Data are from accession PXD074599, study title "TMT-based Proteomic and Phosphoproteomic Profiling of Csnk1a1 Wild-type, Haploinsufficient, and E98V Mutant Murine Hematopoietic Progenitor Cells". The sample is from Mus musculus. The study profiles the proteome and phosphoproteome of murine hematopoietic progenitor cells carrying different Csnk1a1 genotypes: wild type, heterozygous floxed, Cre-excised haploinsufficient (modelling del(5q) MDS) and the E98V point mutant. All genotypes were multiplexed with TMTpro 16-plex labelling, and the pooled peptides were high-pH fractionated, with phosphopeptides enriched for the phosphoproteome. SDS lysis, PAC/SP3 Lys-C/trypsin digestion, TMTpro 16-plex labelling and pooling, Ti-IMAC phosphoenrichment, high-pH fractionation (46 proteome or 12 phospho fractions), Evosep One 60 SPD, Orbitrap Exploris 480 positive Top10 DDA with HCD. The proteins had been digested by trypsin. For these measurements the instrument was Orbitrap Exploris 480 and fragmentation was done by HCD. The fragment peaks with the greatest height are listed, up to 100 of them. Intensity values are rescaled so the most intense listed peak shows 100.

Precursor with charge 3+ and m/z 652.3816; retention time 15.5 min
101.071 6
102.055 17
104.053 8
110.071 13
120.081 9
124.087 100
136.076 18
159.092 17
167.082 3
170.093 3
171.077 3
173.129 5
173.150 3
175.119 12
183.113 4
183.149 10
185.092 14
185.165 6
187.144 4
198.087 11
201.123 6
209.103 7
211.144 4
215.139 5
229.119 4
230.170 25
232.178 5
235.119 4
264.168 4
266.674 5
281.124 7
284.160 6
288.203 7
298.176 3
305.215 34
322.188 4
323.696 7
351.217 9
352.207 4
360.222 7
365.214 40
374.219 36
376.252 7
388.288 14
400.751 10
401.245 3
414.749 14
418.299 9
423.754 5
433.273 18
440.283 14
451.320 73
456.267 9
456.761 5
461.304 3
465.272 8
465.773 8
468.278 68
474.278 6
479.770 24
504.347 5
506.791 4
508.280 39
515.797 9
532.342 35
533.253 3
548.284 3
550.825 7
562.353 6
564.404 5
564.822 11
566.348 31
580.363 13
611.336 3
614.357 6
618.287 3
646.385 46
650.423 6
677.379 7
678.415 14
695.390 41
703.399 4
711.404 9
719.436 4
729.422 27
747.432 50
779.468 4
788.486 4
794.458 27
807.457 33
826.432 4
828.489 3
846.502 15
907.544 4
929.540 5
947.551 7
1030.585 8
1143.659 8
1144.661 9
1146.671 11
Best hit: (+304.21)-AGVNTVTTLVEN(+0.98)K(+304.21), confident, 99%
Theoretical neutral mass: 1954.1232 Da
Precursor mass error: -0.1 ppm
Bond coverage: 12 of 12
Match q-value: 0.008
Measured neutral mass: 1954.123 Da
Stretches of unproven order: none
Peak assignments:
immonium E: 102.06
cleaved tag: 305.22
b1: 376.25
b2: 433.27
y1: 451.32
a3: 504.35
b3: 532.34
y2: 566.35
b4: 646.39
y3-H2O: 677.38
y3: 695.39
y10-H2O++: 703.40
a5: 719.44
b5-H2O: 729.42
b5: 747.43
y4: 794.46
b6-H2O: 828.49
b6: 846.50
y5: 907.54
b7-H2O: 929.54
b7: 947.55
b8-H2O: 1030.59
b9-NH3: 1144.66